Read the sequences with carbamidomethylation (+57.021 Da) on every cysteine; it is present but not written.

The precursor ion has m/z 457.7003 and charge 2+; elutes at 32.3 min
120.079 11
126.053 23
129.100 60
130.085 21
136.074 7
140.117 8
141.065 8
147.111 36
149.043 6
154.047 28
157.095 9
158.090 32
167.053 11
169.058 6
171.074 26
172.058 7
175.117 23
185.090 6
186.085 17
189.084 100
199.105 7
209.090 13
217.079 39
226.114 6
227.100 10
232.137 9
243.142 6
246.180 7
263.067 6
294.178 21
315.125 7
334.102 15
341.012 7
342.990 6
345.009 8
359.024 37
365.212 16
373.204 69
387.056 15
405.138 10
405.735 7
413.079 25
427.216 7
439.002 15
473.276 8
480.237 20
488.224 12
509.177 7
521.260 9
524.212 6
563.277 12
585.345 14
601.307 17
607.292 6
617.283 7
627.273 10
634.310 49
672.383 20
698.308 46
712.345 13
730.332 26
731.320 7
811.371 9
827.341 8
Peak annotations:
| m/z | ion |
|---|---|
| 147.11 | y1+ +K |
| 294.18 | y2+ +F |
| 365.21 | y3+ +A |
| 480.24 | y4+ +D |
| 627.27 | y5+ +M[Oxidation] |
| 698.31 | y6+ +A |
| 827.34 | y7+ +E |
| 217.08 | b2+ +SE |
| 129.10 | y1-H2O+ |
| 130.09 | y1-NH3+ |
| 563.28 | y5-CH4SO+ |
| 634.31 | y6-CH4SO+ |
| 189.08 | a2+ |
| 334.10 | int AM[Oxidation]D |
| 405.14 | int AM[Oxidation]DA |
| 120.08 | imm(F) |
Top hit: SEAM[Oxidation]DAFK
Probability: 0.99
Precursor error: +1.0 ppm; Observed mass: 913.386 Da; Stretches of unproven order: none

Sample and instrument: Sample conditions: organism: Nicotiana benthamiana. Enzyme: trypsin. Run on Orbitrap Exploris 480, fragmented with HCD.